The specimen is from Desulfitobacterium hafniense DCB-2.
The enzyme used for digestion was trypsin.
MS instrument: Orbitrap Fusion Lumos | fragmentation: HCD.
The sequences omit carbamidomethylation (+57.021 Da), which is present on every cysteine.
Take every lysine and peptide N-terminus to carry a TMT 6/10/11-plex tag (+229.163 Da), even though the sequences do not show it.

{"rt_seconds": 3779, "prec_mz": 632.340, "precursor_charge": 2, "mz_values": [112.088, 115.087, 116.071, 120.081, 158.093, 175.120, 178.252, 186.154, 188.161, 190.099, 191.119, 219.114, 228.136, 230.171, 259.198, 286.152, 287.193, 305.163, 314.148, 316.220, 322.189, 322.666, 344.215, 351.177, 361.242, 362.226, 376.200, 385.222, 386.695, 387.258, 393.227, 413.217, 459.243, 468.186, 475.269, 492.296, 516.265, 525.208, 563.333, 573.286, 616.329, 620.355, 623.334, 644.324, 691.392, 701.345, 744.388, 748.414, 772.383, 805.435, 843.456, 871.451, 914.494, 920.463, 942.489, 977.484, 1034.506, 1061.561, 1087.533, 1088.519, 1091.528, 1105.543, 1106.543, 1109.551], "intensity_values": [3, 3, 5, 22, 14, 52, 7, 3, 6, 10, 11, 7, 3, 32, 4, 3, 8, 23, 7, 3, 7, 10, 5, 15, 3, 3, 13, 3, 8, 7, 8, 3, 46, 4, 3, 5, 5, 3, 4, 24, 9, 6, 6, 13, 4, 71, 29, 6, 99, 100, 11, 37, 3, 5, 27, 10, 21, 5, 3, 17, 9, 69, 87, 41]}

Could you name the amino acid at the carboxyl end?
Arginine [R].

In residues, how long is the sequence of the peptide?
12 residues in total.

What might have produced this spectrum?
1) GGDGGAGAVAFR [0.99]

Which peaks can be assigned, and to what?
175.12 -> y1 +R; 322.19 -> y2 +F; 393.23 -> y3 +A; 492.30 -> y4 +V; 563.33 -> y5 +A; 620.36 -> y6 +G; 691.39 -> y7 +A; 748.41 -> y8 +G; 805.44 -> y9 +G; 920.46 -> y10 +D; 977.48 -> y11 +G; 287.19 -> b1 +G; 344.22 -> b2 +G; 459.24 -> b3 +D; 516.27 -> b4 +G; 573.29 -> b5 +G; 644.32 -> b6 +A; 701.35 -> b7 +G; 772.38 -> b8 +A; 871.45 -> b9 +V; 942.49 -> b10 +A; 158.09 -> y1-NH3; 305.16 -> y2-NH3; 376.20 -> y3-NH3; 475.27 -> y4-NH3; 259.20 -> a1; 316.22 -> a2; 616.33 -> a6; 744.39 -> a8; 843.46 -> a9; 914.49 -> a10; 623.33 -> precursor-H2O 2+; 191.12 -> int AF-CO; 219.11 -> int AF; 228.14 -> int GAV; 112.09 -> imm(R-NH3); 120.08 -> imm(F); 230.17 -> whole tag

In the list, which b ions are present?
b1, b2, b3, b4, b5, b6, b7, b8, b9 and b10.

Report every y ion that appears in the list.
y1, y2, y3, y4, y5, y6, y7, y8, y9, y10 and y11.

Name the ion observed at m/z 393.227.
Peak at m/z 393.227, assigned y3: the last 3 residues (AFR), charge 1+.